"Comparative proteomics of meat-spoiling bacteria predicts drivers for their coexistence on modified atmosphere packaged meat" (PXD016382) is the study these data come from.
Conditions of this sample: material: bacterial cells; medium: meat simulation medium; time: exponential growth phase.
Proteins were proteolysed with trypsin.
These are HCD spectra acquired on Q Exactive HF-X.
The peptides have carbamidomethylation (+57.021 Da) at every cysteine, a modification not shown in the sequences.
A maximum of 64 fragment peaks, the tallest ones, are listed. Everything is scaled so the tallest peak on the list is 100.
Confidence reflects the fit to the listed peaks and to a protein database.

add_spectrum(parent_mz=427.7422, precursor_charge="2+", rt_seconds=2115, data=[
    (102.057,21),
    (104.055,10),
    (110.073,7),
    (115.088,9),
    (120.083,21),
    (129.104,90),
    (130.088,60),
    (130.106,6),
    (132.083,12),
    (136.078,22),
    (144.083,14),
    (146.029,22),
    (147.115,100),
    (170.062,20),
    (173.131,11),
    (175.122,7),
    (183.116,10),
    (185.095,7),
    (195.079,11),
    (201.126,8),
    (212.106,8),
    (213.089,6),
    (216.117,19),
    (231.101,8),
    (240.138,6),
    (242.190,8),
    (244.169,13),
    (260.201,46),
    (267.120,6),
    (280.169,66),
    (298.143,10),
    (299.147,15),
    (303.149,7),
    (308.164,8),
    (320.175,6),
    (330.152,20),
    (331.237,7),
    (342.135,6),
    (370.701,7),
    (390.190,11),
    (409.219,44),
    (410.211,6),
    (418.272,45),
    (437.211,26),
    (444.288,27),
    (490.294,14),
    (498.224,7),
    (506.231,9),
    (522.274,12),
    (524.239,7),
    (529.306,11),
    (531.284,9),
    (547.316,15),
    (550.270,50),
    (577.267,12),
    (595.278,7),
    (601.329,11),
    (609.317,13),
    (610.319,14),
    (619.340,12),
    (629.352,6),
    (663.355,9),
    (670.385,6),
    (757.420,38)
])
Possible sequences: {"PN[Ammonia-loss]IESAIK": "60%"}
Fragment assignments: y1 (147.115), y1-H2O (129.104), a3 (280.169), y1-NH3 (130.088), y2 (260.201), y4 (418.272), y7 (757.420), b4 (437.211), imm. E (102.057), y5 (547.316), b6-H2O (577.267), y5-H2O (529.306), b2 (195.079), b5-H2O (506.231), b3 (308.164), y4-NH3 2+ (201.126), y2-H2O (242.190), b6 (595.278), y3 (331.237), b5 (524.239), y7-NH3 2+ (370.701), y1-H2O isotope (130.106)